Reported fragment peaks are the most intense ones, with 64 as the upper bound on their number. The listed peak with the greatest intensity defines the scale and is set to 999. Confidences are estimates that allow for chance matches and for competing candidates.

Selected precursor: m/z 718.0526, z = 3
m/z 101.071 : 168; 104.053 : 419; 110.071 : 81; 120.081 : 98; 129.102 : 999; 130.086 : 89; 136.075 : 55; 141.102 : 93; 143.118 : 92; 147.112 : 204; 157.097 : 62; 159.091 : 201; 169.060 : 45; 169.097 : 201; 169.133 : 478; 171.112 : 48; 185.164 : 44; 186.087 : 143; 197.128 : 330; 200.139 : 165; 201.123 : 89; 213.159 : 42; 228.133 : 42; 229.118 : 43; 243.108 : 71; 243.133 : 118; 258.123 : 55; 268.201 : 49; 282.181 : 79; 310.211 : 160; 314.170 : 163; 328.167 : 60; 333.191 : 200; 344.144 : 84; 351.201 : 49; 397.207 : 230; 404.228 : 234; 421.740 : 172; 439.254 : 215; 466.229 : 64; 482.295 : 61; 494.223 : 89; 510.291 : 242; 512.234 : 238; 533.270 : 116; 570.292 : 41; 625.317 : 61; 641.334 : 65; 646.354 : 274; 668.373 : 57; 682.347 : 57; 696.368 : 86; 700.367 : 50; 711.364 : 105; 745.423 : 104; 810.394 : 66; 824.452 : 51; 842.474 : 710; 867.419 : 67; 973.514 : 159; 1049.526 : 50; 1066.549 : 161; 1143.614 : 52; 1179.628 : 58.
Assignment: AKPALDDLGQGLMPVLEAWK (confidence 0.99)
Mods: none | Monoisotopic mass: 2151.1398 Da | Explained intensity: 69% | Source protein: Apolipoprotein A-I (Apoa1, P04639) | Protein positions: 224-243 | Organism: Rattus norvegicus | Measured neutral mass: 2151.136 Da | Stretches of unproven order: A1-K2, P3-D7, G9-Q10
Fragment assignments: 147.112: y1 | 333.191: y2 | 404.228: y3 | 533.270: y4 | 646.354: y5 | 745.423: y6 | 842.474: y7 | 421.740: y7^2 | 973.514: y8 | 1143.614: y10 | 200.139: b2 | 711.364: b7 | 824.452: b8 | 1066.549: b11 | 1179.628: b12 | 129.102: y1-18 | 130.086: y1-17 | 351.201: b4-17 | 1049.526: b11-17 | 243.108: int GQG | 282.181: int PAL | 310.211: int PVL | 314.170: int LEA | 328.167: int MPV | 344.144: int LDD | 397.207: int PALD | 439.254: int PVLE | 510.291: int PVLEA | 512.234: int PALDD | 625.317: int PALDDL | 696.368: int PVLEAW | 101.071: Q immonium | 104.053: M immonium | 159.091: W immonium

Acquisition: The origin of the sample is Rattus norvegicus. Recorded for this sample: method: nanoLC-MS/MS, data-dependent acquisition, label-free. The protein sample was treated with trypsin for digestion.